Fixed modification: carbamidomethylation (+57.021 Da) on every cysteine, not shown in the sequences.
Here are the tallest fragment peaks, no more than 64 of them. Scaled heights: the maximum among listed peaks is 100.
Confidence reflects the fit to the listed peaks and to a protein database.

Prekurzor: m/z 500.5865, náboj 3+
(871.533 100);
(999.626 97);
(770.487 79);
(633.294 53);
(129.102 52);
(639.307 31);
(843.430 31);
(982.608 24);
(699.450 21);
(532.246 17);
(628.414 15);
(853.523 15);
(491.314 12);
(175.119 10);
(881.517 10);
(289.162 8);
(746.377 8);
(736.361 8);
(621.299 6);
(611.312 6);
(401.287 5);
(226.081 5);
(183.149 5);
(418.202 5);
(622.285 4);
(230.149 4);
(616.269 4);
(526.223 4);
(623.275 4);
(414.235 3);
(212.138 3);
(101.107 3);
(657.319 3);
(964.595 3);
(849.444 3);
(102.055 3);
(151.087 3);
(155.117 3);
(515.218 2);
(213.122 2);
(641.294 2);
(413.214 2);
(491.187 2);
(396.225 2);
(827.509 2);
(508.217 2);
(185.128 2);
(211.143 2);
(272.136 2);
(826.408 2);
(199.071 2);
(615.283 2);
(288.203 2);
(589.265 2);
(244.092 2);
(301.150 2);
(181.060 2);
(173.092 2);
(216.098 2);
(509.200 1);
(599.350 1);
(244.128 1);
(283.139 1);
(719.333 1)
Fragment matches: 175.119: y1 +R, 289.162: y2 +N, 418.202: y3 +E, 532.246: y4 +N, 633.294: y5 +T, 746.377: y6 +I, 843.430: y7 +P, 244.092: b2 +EN, 657.319: b6, 272.136: y2-NH3, 515.218: y4-NH3, 615.283: y5-H2O, 616.269: y5-NH3, 826.408: y7-NH3, 413.214: y7-H2O++, 226.081: b2-H2O, 526.223: b5-H2O, 639.307: b6-H2O, 736.361: b7-H2O, 849.444: b8-H2O, 102.055: a1, 216.098: a2, 301.150: internal GDK, 414.235: internal GDKI, 101.107: immonium K
Call: ENGDKIPITNENR
Estimated confidence: 0.99
Could also be: none close
Elemental formula: C61H102N20O24; Monoisotopic mass: 1498.7376 Da; Precursor mass error: +0.1 ppm; Intensity explained: 30%; Backbone bonds with an ion: 8 of 12; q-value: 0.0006; Observed mass: 1498.738 Da

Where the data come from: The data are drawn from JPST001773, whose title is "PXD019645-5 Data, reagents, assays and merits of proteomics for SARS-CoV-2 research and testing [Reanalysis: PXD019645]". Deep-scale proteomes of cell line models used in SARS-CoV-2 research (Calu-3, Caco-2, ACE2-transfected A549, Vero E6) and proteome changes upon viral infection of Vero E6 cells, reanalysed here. The digesting enzyme was trypsin. Instrument | Orbitrap Fusion Lumos.